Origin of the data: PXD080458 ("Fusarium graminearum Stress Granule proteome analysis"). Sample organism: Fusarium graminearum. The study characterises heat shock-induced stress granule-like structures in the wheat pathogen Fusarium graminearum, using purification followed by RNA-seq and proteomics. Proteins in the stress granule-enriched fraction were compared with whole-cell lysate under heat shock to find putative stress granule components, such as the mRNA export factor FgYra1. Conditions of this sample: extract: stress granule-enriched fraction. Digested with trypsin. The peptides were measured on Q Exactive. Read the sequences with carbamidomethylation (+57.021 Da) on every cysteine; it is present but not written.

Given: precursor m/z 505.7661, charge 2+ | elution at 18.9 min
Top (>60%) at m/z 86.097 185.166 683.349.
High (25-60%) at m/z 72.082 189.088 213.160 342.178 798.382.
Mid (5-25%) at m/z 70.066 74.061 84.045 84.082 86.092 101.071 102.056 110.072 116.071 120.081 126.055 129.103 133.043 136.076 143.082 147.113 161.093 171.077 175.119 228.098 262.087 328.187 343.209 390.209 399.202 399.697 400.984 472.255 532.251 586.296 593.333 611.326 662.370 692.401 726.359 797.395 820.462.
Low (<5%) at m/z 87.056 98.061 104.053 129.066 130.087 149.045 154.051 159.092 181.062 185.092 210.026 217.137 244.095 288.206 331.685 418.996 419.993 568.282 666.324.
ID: LVDPNEPAR
Chance of being right: 0.99
Competing matches: nothing close
Calculated mass: 1009.5193 Da | Precursor error: -1.6 ppm | Backbone bonds with an ion: 6 of 8 | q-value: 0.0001 | Protein: PH domain-containing protein (FUG_LOCUS698, A0A2H3G0K0) | Location: 277-285 | Organism: Gibberella zeae | Order taken from the database: L1-V2, P7-A8
Identified fragments:
mz,ion
175.12,y1
343.21,y3
472.26,y4
586.30,y5
683.35,y6
342.18,y6++
798.38,y7
399.70,y7++
213.16,b2
328.19,b3
568.28,y5-H2O
666.32,y6-NH3
185.17,a2
244.10,NE internal
70.07,imm P
72.08,imm V
84.05,imm E-H2O
86.10,imm L/I
87.06,imm N
102.06,imm E